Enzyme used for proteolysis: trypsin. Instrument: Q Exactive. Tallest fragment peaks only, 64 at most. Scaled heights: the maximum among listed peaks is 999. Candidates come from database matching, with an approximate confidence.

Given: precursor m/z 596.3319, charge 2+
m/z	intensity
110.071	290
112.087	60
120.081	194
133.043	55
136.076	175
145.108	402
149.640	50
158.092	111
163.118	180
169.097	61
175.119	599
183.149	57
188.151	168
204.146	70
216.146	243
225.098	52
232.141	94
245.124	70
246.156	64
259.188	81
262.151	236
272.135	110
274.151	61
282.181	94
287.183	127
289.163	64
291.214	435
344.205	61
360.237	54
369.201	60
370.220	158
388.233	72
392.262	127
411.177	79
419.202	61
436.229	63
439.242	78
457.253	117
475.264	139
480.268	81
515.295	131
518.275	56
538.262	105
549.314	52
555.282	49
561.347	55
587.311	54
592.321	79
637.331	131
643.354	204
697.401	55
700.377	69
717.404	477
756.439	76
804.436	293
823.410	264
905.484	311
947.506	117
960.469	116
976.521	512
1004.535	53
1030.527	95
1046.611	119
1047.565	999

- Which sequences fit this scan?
  [iTRAQ4plex]-AATSPALFNR
Estimated probability: 0.99

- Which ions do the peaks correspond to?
  112.087 -> imm(R-NH3), 120.081 -> imm(F), 145.108 -> tag ion, 158.092 -> y1-NH3+, 169.097 -> int(PA), 175.119 -> y1+, 188.151 -> a1+, 216.146 -> b1+, 259.188 -> a2+, 272.135 -> y2-NH3+, 282.181 -> int(PAL), 287.183 -> b2+, 289.163 -> y2+, 360.237 -> a3+, 370.220 -> b3-H2O+, 388.233 -> b3+, 419.202 -> y3-NH3+, 436.229 -> y3+, 457.253 -> b4-H2O+, 475.264 -> b4+, 549.314 -> y4+, 643.354 -> b6+, 700.377 -> y6-NH3+, 717.404 -> y6+, 756.439 -> b7+, 804.436 -> y7+, 905.484 -> y8+, 976.521 -> y9+

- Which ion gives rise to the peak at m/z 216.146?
  m/z: 216.146 | Ion: b1+ | Description: the first residue (A), charge 1+

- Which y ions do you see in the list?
  y1, y2, y3, y4, y6, y7, y8 and y9.

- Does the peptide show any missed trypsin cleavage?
  It has none.